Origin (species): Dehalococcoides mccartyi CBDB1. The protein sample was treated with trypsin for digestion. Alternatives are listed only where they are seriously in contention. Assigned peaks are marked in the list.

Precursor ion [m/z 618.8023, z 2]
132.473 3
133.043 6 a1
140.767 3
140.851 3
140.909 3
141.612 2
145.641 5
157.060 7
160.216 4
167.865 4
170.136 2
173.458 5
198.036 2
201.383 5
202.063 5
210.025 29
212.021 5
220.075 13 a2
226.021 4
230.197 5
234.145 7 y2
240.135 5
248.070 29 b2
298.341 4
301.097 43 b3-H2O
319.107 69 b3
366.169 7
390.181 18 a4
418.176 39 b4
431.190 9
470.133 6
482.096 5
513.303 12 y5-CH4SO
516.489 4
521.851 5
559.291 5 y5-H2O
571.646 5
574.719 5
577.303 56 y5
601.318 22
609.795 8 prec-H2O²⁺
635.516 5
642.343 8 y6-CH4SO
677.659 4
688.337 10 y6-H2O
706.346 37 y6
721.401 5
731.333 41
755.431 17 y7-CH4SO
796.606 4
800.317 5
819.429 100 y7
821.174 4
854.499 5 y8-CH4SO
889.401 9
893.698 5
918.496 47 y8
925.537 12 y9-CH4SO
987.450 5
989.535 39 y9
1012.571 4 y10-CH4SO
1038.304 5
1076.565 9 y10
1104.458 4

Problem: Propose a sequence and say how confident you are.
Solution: C(cam)SAVIEPM(ox)VSK (0.99)

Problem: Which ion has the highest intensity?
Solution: The identity of the m/z 819.429 peak is y7: the last 7 residues (IEPMVSK), charge 1+.

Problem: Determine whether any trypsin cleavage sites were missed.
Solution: Count: 0.

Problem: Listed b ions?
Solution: b2, b3 and b4.

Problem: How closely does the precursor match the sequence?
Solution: We calculate m/z 618.8018, so the error is +0.8 ppm.